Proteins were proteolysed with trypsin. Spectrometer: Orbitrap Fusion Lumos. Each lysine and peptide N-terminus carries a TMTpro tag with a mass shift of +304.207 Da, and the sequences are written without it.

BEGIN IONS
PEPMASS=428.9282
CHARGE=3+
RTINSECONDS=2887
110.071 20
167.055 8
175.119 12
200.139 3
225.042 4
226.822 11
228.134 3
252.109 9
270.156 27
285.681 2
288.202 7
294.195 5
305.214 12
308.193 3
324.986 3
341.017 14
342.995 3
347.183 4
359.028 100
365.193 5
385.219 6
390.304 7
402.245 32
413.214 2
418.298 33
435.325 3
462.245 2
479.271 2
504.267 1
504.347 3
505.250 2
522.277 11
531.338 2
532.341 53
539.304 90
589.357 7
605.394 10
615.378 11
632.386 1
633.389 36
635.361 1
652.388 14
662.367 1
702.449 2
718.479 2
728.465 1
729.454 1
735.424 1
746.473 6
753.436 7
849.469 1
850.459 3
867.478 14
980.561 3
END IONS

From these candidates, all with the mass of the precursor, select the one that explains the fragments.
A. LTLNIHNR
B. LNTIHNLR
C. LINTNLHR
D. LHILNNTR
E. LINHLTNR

Selected: B, LNTIHNLR. Per candidate, the matched b and y ions number 6 for A, 12 for B, 6 for C, 3 for D and 3 for E.

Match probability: 99%
Fragment annotation: 110.071 [immonium H], 175.119 [y1], 200.139 [internal-NL-CO], 228.134 [internal-NL], 252.109 [internal-HN], 270.156 [y4²⁺], 288.202 [y2], 305.214 [whole tag], 365.193 [internal-IHN], 385.219 [y3-NH3], 390.304 [a1], 402.245 [y3], 418.298 [b1], 504.347 [a2], 522.277 [y4-NH3], 532.341 [b2], 539.304 [y4], 605.394 [a3], 615.378 [b3-H2O], 633.389 [b3], 635.361 [y5-NH3], 652.388 [y5], 718.479 [a4], 728.465 [b4-H2O], 735.424 [y6-H2O], 746.473 [b4], 753.436 [y6], 849.469 [y7-H2O], 850.459 [y7-NH3], 867.478 [y7]